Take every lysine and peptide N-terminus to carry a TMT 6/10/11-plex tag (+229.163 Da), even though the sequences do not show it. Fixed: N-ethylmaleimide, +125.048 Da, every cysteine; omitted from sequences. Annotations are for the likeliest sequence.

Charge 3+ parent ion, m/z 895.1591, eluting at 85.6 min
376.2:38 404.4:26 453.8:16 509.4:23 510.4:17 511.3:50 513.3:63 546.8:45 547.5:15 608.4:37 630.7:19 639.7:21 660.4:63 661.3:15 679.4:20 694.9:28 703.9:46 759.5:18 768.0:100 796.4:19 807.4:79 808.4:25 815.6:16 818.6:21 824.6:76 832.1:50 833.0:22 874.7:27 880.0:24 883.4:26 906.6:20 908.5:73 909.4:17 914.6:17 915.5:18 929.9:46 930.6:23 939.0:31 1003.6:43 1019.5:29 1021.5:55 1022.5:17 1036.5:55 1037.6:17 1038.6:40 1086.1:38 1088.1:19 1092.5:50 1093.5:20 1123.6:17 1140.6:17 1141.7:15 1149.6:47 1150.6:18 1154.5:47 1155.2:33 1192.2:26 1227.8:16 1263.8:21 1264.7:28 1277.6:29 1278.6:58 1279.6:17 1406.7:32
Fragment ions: 376.2 y1, 513.3 y2, 660.4 y3, 908.5 y5, 1036.5 y6, 1149.6 y7, 1277.6 y8, 796.4 y10 2+, 832.1 y11 2+, 1038.6 y15 2+, 1088.1 y16 2+, 1123.6 y17 2+, 1192.2 y18 2+, 509.4 b3, 608.4 b4, 679.4 b5, 906.6 b7, 453.8 b7 2+, 1021.5 b8, 511.3 b8 2+, 1092.5 b9, 546.8 b9 2+, 1278.6 b10, 1406.7 b11, 768.0 b12 2+, 824.6 b13 2+, 1086.1 b17 2+, 1154.5 b18 2+, 1019.5 y6-NH3, 815.6 b13-H2O 2+, 404.4 b6 2+ or y4 2+, 639.7 b10 2+ or y8 2+, 807.4 y4 or b6, 939.0 y13 2+ or b15 2+, 909.4 y5 13C, 1022.5 b8 13C, 1037.6 y6 13C, 1093.5 b9 13C, 1150.6 y7 13C, 1279.6 b10 13C
Peptide matches: {"AHAVAQVDAWQQLQTFFHK": "99%"}
Modifications: only the fixed ones
Formula: C119[13C]8H189N31[15N]2O31
Calculated monoisotopic mass: 2682.4436 Da
Share of listed intensity explained: 72%
Bonds covered: 16 of 18
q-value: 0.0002
Protein: Acyl-coenzyme A thioesterase 2, mitochondrial (Acot2, Q9QYR9)
Protein positions: 429-447
Taxon: Mus musculus
Observed mass: 2682.455 Da

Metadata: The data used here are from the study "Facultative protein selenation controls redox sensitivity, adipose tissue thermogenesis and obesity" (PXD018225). Taxon: Mus musculus. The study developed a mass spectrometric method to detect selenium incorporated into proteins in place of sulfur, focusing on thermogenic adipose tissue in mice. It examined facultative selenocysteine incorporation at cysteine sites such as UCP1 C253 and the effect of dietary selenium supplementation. The digestion used trypsin. The fragmentation method was CID, and the measurements were made on LTQ Orbitrap Velos. Fragments were measured at unit resolution, so match them within 0.5 m/z.